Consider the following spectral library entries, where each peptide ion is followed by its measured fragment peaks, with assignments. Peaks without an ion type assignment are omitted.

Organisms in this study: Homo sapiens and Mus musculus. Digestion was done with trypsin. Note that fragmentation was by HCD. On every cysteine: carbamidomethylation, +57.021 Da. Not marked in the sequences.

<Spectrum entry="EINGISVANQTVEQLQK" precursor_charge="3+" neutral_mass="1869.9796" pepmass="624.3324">
<mzs>129.102 130.086 147.113 159.113 172.071 173.128 186.088 187.108 201.123 215.139 225.123 243.135 257.161 258.145 275.170 285.157 339.163 357.177 388.256 396.187 414.199 499.291 516.314 596.305 645.355 744.424 845.474 956.507 973.526 1087.570 1158.615</mzs>
<intensities>0.367 0.284 0.454 0.259 0.238 0.170 0.209 0.148 0.200 1.000 0.135 0.231 0.174 0.296 0.213 0.265 0.261 0.159 0.187 0.465 0.179 0.229 0.224 0.144 0.721 0.771 0.785 0.156 0.180 0.176 0.156</intensities>
<annotation>"y(1)-H2O" "y(1)-NH3" "y(1)" "SV-CO internal" "NG internal" "IS-CO internal" "AN internal" "SV internal" "IS internal" "a(2)" "b(2)-H2O" "b(2)" "y(2)-H2O" "y(2)-NH3" "y(2)" "ING internal" "b(3)-H2O" "b(3)" "y(3)" "b(4)-H2O" "b(4)" "y(4)-NH3" "y(4)" "b(6)-H2O" "y(5)" "y(6)" "y(7)" "y(8)-NH3" "y(8)" "y(9)" "y(10)"</annotation>
</Spectrum>
Certainty: 99%

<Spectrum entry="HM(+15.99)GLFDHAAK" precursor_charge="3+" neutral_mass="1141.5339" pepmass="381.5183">
<mzs>110.071 120.081 129.102 130.086 147.112 213.626 218.150 324.130 360.186 426.248 427.683 455.208 541.276 653.308 688.340 717.305</mzs>
<intensities>1.000 0.535 0.313 0.162 0.176 0.079 0.078 0.074 0.102 0.098 0.110 0.055 0.103 0.051 0.072 0.101</intensities>
<annotation>"imm H" "imm F" "y(1)-H2O" "y(1)-NH3" "y(1)" "y(4) 2+" "y(2)" "DHA internal" "parent-CH4SO 3+" "y(4)" "b(7) 2+" "b(4)" "y(5)" "b(6)-CH4SO" "y(6)" "b(6)"</annotation>
</Spectrum>
Certainty: 99%